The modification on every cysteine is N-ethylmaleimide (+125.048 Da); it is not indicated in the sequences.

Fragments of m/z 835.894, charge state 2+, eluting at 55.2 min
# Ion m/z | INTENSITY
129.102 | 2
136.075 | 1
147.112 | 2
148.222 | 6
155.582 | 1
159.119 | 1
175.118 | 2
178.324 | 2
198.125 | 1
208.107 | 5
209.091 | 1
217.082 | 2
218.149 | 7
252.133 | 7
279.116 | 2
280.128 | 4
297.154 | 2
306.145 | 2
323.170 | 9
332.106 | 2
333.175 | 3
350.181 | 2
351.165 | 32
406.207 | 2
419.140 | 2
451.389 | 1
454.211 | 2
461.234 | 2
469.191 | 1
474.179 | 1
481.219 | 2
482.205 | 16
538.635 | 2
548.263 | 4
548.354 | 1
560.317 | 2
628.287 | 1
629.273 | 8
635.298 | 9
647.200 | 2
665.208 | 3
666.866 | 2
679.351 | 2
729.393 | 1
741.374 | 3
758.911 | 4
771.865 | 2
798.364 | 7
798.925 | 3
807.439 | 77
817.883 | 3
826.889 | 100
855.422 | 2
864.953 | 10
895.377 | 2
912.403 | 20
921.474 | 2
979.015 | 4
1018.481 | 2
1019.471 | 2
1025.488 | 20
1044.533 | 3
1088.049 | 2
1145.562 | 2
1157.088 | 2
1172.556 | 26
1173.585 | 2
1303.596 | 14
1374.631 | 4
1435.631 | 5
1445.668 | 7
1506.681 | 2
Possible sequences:
- QPAAMFINYSSQDAK 99%
Chemical formula: C73H111N19O24S
Explained intensity: 65%
Cleavages seen: 14 of 14
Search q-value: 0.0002
Measured neutral mass: 1669.773 Da
Peak annotations: y1-H2O 129.102, imm Y 136.075, y1 147.112, a2 198.125, b2-H2O 208.107, b2-NH3 209.091, y2 218.149, MF internal 279.116, b3-NH3 280.128, b3 297.154, y3 333.175, b4-H2O 350.181, b4-NH3 351.165, y4 461.234, b5-H2O 481.219, b5-NH3 482.205, y5 548.263, b6-H2O 628.287, b6-NH3 629.273, y6 635.298, b7-H2O 741.374, y14(2+) 771.865, y7 798.364, prec-H2O(2+) 826.889, b8-H2O 855.422, y8-NH3 895.377, y8 912.403, b9-H2O 1018.481, b9-NH3 1019.471, y9 1025.488, y10 1172.556, y11 1303.596, y12 1374.631, b13-H2O 1435.631, y13 1445.668

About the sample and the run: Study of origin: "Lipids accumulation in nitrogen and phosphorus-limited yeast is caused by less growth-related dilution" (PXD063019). The study's record names Yarrowia lipolytica and Rhodotorula toruloides. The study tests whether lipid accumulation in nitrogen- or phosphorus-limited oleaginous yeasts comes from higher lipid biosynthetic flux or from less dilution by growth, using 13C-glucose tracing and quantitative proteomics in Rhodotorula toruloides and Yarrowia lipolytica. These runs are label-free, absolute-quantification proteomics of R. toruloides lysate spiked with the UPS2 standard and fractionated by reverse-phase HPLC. Sample conditions: strain: IFO0880; material: cells; method: label-free data-dependent acquisition, Orbitrap Fusion Lumos. The proteins were cleaved with trypsin. These are HCD spectra.